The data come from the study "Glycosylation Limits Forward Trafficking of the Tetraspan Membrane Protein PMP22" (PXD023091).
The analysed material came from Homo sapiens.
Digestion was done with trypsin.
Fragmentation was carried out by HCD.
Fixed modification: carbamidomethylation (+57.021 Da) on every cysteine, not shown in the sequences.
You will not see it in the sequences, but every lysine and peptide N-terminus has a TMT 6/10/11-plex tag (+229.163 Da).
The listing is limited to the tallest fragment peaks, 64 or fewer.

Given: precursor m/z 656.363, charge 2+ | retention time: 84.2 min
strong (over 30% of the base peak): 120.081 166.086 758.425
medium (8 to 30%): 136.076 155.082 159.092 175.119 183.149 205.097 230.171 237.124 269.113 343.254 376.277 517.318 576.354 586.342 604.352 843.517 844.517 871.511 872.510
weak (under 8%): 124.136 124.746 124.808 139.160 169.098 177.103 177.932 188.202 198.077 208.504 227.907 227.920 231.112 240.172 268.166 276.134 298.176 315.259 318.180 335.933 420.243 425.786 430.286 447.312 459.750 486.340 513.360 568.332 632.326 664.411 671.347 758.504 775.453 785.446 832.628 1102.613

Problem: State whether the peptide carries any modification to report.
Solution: No.

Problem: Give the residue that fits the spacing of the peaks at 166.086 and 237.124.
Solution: It works out to 71.038, which fits alanine (A) (residue mass 71.037).

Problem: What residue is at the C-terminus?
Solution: Phenylalanine, symbol F.

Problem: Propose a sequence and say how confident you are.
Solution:
  LSSSPGLFGAF: 0.99

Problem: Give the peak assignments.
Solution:
y1: 166.086
y2: 237.124
b1: 343.254
b2: 430.286
b3: 517.318
b4: 604.352
b6: 758.425
b7: 871.511
y3-H2O: 276.134
b4-H2O: 586.342
a1: 315.259
a4: 576.354
a7: 843.517
internal PG: 155.082
internal FG-CO: 177.103
internal FG: 205.097
internal PGL: 268.166
internal GLF: 318.180
immonium F: 120.081
tag ion: 230.171
b7 13C: 872.510